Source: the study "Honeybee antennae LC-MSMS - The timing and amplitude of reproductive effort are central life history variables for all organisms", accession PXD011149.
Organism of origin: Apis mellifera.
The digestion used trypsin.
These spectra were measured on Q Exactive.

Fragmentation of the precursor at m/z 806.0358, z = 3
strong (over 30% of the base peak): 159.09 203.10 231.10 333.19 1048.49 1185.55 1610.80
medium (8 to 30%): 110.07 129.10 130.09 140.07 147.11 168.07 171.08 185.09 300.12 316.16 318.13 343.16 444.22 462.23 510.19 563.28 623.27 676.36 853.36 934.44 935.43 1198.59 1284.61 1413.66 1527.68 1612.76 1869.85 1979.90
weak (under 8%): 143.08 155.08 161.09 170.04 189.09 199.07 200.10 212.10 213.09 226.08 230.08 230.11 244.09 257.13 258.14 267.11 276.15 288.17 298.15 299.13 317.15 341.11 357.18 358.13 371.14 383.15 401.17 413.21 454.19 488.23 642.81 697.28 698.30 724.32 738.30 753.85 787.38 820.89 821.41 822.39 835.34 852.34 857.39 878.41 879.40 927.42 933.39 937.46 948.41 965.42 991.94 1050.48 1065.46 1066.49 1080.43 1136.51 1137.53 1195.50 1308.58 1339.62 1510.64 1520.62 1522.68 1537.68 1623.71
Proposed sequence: TESTQNDLNEVHNEEITEWK - 0.99
Modifications: none; Elemental formula: C101H154N28O41; Theoretical neutral mass: 2415.0826 Da; Explained intensity: 68%; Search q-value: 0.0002; Protein: Endoplasmic reticulum transmembrane protein (413613, A0A7M7R6L3); Protein positions: 153-172; Species: Apis mellifera; Observed mass: 2415.086 Da; Residues whose order the peaks leave open: T1-E2, T4-Q5
Labelled peaks:
imm H	110.07
y1-H2O	129.10
y1-NH3	130.09
y1	147.11
imm W	159.09
ST-CO internal	161.09
ST-H2O internal	171.08
ST internal	189.09
a2	203.10
TQ-H2O internal	212.10
b2-H2O	213.09
NE-H2O internal	226.08
ND internal	230.08
TQ internal	230.11
b2	231.10
NE internal	244.09
STQ-H2O internal	299.13
b3-H2O	300.12
y2-NH3	316.16
STQ internal	317.15
b3	318.13
y2	333.19
NDL internal	343.16
LNE internal	357.18
QND internal	358.13
b4-H2O	401.17
y3-H2O	444.22
y3	462.23
HNEE internal	510.19
y4	563.28
y10^2	642.81
y5	676.36
y13^2	820.89
y14^2	878.41
b16^2	927.42
y7	934.44
y15^2	935.43
y8	1048.49
y9	1185.55
y10	1284.61
y11	1413.66
y12	1527.68
y15	1869.85
y16-H2O	1979.90